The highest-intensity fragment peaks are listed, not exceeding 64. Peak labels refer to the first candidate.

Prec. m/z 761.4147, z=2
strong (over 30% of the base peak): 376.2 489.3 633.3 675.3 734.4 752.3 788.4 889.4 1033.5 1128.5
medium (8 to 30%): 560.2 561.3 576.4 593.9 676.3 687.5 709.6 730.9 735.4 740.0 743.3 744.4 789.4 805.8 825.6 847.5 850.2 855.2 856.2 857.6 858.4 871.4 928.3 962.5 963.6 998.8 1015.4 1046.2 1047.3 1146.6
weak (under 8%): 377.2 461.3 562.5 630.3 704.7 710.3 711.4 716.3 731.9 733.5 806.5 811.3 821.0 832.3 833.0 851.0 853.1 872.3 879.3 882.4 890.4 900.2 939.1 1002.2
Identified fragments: [(376.2, "y1 +K[TMT6plex]"), (576.4, "y3 +SL"), (633.3, "y4 +G"), (734.4, "y5 +T"), (847.5, "y6 +I"), (962.5, "y7 +D"), (1033.5, "y8 +A"), (1146.6, "y9 +I"), (560.2, "b4"), (675.3, "b5 +D"), (788.4, "b6 +I"), (889.4, "b7 +T"), (871.4, "b7-H2O"), (1015.4, "b9-H2O"), (1128.5, "b10-H2O"), (461.3, "a3"), (489.3, "y2 or b3"), (752.3, "prec-H2O^2"), (377.2, "y1 M+1"), (561.3, "b4 M+1"), (676.3, "b5 M+1"), (735.4, "y5 M+1"), (789.4, "b6 M+1"), (872.3, "b7-H2O M+1"), (890.4, "b7 M+1"), (963.6, "y7 M+1")]
Peptide: C[Nethylmaleimide]FIADITGSLK[TMT6plex]
Reliability: 99%
Mods: N-ethylmaleimide on C1 and a TMT 6/10/11-plex tag on K11 | Elemental formula: C66[13C]4H113N14[15N]O20S | Monoisotopic mass: 1520.8112 Da | Mass error: +2.4 ppm | Cleavages seen: 8 of 10 | Protein match: GTP-binding protein 8 (Gtpbp8, Q9CY28) | Residues: 275-285 | Organism: Mus musculus | Measured neutral mass: 1520.815 Da | Residues the ladder does not order: C1-F2, S9-L10

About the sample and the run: The sample was prepared from Mus musculus. Cleavage enzyme: trypsin. The spectra come from LTQ Orbitrap Velos, and fragmentation was by CID. Fragment m/z values are accurate only to about 0.5.